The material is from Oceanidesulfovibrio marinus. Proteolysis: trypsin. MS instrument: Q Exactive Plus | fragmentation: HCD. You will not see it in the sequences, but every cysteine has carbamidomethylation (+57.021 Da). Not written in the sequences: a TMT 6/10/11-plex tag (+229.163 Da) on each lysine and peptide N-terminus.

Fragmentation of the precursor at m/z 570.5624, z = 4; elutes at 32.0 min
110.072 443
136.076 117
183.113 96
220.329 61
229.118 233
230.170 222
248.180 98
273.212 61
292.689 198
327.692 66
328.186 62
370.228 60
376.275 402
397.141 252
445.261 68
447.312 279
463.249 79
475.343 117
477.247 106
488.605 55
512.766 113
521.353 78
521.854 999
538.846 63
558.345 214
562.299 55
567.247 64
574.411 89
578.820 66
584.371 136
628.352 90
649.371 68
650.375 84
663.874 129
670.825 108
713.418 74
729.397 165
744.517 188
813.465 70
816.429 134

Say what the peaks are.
{"y(1) +K": 376.275, "y(2) +A": 447.312, "y(3) +H": 584.371, "y(3)++": 292.689, "y(4) +E": 713.418, "y(8)++": 578.820, "y(9)++ +V": 628.352, "y(10)++ +A": 663.874, "y(11)+++ +H": 488.605, "b(5)": 729.397, "b(6) +S": 816.429, "b(7)++ +H": 477.247, "b(8)++ +A": 512.766, "b(9)++ +V": 562.299, "b(11)++ +GC": 670.825, "imm H": 110.072, "cleaved tag": 230.170}

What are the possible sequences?
  VTPSDSHAVGCILEHAK - firm